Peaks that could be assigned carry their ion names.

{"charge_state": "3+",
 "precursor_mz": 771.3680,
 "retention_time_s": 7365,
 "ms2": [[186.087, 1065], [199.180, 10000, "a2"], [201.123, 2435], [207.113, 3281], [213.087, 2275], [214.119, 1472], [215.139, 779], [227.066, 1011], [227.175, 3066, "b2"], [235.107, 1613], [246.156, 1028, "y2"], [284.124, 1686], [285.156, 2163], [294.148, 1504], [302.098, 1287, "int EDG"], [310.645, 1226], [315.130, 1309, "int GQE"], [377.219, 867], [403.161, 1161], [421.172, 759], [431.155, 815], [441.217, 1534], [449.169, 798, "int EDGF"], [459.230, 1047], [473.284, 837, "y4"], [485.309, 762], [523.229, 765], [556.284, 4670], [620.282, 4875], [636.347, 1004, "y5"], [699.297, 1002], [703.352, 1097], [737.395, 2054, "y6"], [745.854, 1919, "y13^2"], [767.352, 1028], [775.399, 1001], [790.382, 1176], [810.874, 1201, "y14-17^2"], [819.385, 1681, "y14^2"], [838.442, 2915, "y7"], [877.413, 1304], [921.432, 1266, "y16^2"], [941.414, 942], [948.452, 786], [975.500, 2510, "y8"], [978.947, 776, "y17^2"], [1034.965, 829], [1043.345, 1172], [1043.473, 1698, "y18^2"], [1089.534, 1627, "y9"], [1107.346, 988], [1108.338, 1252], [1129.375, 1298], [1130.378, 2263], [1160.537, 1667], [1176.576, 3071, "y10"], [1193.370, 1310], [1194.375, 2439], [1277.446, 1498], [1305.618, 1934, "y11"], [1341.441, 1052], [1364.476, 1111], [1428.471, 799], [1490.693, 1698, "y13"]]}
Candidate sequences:
1. LIEDGFFGQESNHTTYNLAR [confident, 99%]
Elemental formula: C102H150N28O34
Calculated monoisotopic mass: 2311.0869 Da
Error: -2.1 ppm
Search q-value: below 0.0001
Organism: Chlorobaculum tepidum
Probably co-isolated: FSGEQLIQGEPDASSFPSGGM[Oxidation]R/3 at m/z 771.69, with b2 235.107, b4 421.172, y5 523.229, y6 620.282, y7 767.352, b7 775.399, y9 941.414

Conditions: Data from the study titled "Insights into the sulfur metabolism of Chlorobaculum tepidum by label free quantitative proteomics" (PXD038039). Taxon: Chlorobaculum tepidum TLS. Sample conditions: material: whole cell lysate; time: 40 hours post incubation. Protein digestion was performed with trypsin. Acquired with HCD fragmentation.